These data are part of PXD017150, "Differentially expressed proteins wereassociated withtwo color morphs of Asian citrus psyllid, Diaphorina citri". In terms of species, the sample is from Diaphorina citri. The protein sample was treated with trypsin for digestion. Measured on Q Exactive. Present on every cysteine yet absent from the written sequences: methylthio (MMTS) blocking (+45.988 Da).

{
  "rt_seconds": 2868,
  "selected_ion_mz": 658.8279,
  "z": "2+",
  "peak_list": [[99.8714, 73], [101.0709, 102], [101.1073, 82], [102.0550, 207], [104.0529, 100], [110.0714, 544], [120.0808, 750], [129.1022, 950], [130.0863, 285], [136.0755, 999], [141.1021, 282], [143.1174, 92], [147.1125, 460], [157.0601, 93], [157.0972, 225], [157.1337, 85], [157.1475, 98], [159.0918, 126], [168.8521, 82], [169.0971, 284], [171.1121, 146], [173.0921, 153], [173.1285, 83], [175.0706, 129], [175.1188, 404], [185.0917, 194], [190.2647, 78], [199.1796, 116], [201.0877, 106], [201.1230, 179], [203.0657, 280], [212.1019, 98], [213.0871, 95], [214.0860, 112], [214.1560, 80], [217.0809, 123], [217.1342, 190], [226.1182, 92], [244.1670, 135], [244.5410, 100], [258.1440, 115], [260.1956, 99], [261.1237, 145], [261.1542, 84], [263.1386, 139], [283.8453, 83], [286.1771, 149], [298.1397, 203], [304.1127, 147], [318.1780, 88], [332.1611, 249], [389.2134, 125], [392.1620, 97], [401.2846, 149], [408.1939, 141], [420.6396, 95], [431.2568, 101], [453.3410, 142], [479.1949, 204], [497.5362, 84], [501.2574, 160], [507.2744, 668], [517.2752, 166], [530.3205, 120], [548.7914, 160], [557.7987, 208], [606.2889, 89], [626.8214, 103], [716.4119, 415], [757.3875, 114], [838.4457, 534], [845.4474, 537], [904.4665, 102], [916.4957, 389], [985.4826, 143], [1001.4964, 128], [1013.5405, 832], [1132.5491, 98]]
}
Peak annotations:
147.1125	y1 +K
261.1542	y2 +N
318.1780	y3 +G
431.2568	y4 +I
838.4457	y7 +PYF
985.4826	y8 +M(ox)
1132.5491	y9 +F
185.0917	b2 +SP
332.1611	b3 +F
479.1949	b4 +M(ox)
129.1022	y1-H2O
130.0863	y1-NH3
157.0972	a2
626.8214	parent-CH4SO²⁺
392.1620	int. PFM(ox)
408.1939	int. PYF
101.1073	immonium K
104.0529	immonium M
120.0808	immonium F
136.0755	immonium Y
Shortlist:
  SPFM(ox)PYFIGNK, probability 0.90
Modifications: oxidation on M4 | Calculated mass: 1315.6271 Da | Precursor mass error: +10.7 ppm | Backbone bonds with an ion: 7 of 10 | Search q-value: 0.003 | Protein match: Vitellogenin-A1-like (LOC103523199, A0A3Q0JK51) | Observed mass: 1315.641 Da | Residues whose order the peaks leave open: S1-P2, P5-F7